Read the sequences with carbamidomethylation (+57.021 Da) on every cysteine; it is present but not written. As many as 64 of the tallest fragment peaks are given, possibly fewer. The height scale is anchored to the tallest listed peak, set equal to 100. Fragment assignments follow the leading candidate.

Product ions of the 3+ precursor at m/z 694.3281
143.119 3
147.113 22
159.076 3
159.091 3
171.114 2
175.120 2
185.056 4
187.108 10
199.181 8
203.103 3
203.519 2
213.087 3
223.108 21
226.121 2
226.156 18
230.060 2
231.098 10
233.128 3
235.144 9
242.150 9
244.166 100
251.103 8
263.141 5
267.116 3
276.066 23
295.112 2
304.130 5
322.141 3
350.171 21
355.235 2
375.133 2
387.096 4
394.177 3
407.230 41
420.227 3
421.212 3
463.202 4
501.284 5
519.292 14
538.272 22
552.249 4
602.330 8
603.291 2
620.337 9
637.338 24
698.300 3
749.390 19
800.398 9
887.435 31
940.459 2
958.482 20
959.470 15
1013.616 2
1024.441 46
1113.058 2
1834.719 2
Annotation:
147.113  y1+
244.166  y2+
407.230  y3+
538.272  y4+
637.338  y5+
800.398  y6+
887.435  y7+
958.482  y8+
420.227  b4+
519.292  b5+
620.337  b6+
749.390  b7+
1024.441  b9+
226.156  y2-H2O+
940.459  y8-H2O+
501.284  b5-H2O+
602.330  b6-H2O+
143.119  internal VA-CO
159.076  internal AS
171.114  internal VA
187.108  internal SV
203.103  internal TE-CO
213.087  internal TE-H2O
223.108  internal SY-CO
231.098  internal TE
235.144  internal YV-CO
251.103  internal SY
263.141  internal YV
267.116  internal MY-CO
276.066  internal CD
295.112  internal MY
304.130  internal ASY-H2O
322.141  internal ASY
350.171  internal SYV
375.133  internal CDV
394.177  internal YVM
Top candidate: KFGSVTECDVASYVMYPK (prob. 99%)
Molecular formula: C93H141N21O29S2
Calculated mass: 2079.9645 Da
Precursor error: -1.0 ppm
Intensity explained: 87%
Protein's organism: Sordaria macrospora
Precursor neutral mass: 2079.962 Da
Stretches of unproven order: K1-S4, C8-D9

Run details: Source organism: Sordaria macrospora. The sample: material: mycelium, biotin affinity-enriched proteins; medium: Biomalt maize medium. Enzyme: trypsin. Spectrometer: Q Exactive HF. Processing: isotope clusters collapsed and converted to charge 1; other peaks left as measured.